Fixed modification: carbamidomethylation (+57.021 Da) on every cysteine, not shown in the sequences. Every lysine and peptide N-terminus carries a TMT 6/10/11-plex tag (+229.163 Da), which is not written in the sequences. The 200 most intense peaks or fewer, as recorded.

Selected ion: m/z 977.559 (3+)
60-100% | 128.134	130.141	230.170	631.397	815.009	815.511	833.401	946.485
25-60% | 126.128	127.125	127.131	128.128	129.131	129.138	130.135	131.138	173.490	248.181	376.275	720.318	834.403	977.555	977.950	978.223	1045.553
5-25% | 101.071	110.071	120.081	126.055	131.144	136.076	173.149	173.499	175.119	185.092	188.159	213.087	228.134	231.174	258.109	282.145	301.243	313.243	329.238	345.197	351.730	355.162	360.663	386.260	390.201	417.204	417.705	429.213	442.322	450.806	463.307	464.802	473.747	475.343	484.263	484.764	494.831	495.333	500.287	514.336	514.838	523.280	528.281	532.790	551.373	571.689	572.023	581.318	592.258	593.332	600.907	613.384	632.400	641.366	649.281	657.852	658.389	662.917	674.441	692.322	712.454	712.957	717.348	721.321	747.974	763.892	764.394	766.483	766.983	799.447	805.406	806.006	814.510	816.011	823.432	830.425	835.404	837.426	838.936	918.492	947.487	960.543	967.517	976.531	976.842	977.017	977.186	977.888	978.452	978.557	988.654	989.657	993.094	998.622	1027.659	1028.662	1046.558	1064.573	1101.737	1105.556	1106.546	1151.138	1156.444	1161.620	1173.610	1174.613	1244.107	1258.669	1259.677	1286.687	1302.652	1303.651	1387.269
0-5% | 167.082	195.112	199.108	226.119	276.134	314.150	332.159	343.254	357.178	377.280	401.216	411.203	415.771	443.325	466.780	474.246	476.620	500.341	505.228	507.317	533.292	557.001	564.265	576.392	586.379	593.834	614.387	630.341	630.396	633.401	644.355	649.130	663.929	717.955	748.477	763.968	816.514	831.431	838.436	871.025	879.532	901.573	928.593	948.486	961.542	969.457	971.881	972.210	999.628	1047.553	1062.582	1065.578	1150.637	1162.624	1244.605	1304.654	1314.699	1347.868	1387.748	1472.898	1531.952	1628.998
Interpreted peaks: immonium Q 101.071; immonium F 120.081; reporter ion 126.128; reporter ion 127.125; reporter ion 127.131; reporter ion 128.128; reporter ion 128.134; reporter ion 129.131; reporter ion 129.138; reporter ion 130.135; reporter ion 130.141; reporter ion 131.138; reporter ion 131.144; internal PS-H2O 167.082; internal PS 185.092; internal PP 195.112; internal VQ 228.134; tag ion 230.170; tag ion isotope 231.174; internal QE 258.109; internal PPS 282.145; internal PSF-H2O 314.150; internal PSF 332.159; b1 345.197; internal QEP 355.162; internal VQE 357.178; y1 376.275; y1 isotope 377.280; internal PPSF 429.213; y2 463.307; y5++ 494.831; y5++ isotope 495.333; b2 505.228; internal PPSFV 528.281; y6++ 551.373; a3 564.265; b3 592.258; y7++ 600.907; y4-H2O 613.384; y4-H2O isotope 614.387; y4 631.397; y4 isotope 632.400; y4 2nd isotope 633.401; internal PPSFVI 641.366; b4 649.281; y8++ 674.441; a5 692.322; y9++ 717.955; b5 720.318; b5 isotope 721.321; y10++ 766.483; y10++ isotope 766.983; a6 805.406; y11-H2O++ 806.006; y11++ 815.009; y11++ isotope 815.511; y11++ 2nd isotope 816.011; y11++ 3rd isotope 816.514; b6 833.401; b6 isotope 834.403; b6 2nd isotope 835.404; y12-NH3++ 871.025; y12++ 879.532; internal PSFVIK 901.573; a7 918.492; b7 946.485; b7 isotope 947.487; b7 2nd isotope 948.486; precursor-NH3+++ 971.881; precursor-NH3+++ isotope 972.210; precursor+++ 977.555; precursor+++ isotope 977.888; precursor+++ 2nd isotope 978.223; precursor+++ 3rd isotope 978.557; y5 988.654; y5 isotope 989.657; y14++ 993.094; b8 1045.553; b8 isotope 1046.558; b8 2nd isotope 1047.553; y6 1101.737; b17++ 1150.637; b17++ isotope 1151.138; b9 1173.610; b9 isotope 1174.613; b10 1302.652; b10 isotope 1303.651; b10 2nd isotope 1304.654; y8 1347.868; y10 1531.952; y11 1628.998
First choice: DCSGALIVQEPPSFVIKPASK, probability 99%
Formula: C124[13C]12H223N28[15N]3O37S
Calculated monoisotopic mass: 2929.6556 Da
Bond coverage: 19 of 20
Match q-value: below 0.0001
Neutral mass: 2929.655 Da
Order not fixed by the main ion series: P18-A19

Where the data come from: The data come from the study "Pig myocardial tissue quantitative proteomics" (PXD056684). Origin (species): Sus scrofa domesticus. Recorded for this sample: strain: Large White; material: myocardial tissue. Proteolysis was carried out with trypsin. Fragmentation by HCD; spectra measured on Orbitrap Fusion.